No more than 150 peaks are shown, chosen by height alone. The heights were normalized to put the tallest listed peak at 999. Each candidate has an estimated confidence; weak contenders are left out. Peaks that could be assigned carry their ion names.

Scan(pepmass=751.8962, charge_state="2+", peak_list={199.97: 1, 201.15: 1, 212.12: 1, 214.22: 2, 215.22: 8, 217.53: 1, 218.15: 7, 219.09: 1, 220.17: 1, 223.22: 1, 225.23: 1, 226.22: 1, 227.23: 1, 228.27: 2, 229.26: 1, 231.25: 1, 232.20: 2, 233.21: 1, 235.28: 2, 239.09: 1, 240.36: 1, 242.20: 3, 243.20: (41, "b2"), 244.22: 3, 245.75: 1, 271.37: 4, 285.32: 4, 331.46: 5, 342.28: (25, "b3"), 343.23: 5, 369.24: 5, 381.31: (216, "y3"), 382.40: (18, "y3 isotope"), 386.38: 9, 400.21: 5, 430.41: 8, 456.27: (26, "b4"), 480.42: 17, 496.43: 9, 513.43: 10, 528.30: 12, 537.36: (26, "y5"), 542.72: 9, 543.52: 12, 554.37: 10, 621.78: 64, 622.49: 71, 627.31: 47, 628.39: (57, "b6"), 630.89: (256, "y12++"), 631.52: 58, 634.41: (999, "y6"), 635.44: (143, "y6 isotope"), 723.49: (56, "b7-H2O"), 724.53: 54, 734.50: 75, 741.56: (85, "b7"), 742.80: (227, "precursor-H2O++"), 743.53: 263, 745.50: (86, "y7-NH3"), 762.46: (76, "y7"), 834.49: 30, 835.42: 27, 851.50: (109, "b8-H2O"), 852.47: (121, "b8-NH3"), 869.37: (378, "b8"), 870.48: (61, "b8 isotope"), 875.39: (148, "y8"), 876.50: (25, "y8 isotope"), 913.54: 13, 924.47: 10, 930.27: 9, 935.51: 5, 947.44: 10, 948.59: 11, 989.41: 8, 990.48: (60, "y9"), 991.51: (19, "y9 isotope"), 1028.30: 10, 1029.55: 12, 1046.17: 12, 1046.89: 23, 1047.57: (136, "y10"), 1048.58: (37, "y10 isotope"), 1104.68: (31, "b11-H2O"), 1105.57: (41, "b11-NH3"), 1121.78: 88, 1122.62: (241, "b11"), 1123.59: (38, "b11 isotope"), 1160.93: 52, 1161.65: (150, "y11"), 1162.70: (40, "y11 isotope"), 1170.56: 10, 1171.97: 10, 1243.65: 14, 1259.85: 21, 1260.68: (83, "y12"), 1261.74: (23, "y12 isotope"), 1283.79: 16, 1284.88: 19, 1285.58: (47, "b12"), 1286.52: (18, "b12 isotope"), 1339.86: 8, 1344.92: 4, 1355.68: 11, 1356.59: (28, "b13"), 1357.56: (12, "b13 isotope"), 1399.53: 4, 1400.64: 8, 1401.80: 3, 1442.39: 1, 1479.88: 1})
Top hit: IEVNGDLQPGVYAK
Match probability: 99%
Modified residues: none
Theoretical neutral mass: 1501.7777 Da
Intensity explained: 77%
Bonds covered: 11 of 13
Protein: 3-isopropylmalate dehydratase large subunit (leuC, B1XLQ6)
Residues: 169-182
Neutral mass: 1501.778 Da
Order not shown by the fragments: I1-E2, G10-V11

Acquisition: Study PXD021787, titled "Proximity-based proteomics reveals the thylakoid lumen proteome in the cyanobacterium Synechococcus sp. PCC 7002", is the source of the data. Species listed for the study: Synechococcus sp. and Picosynechococcus sp. PCC 7002. For digestion, trypsin was used. Instrument: Q Exactive HF-X. Fragment tolerance: 0.5 m/z.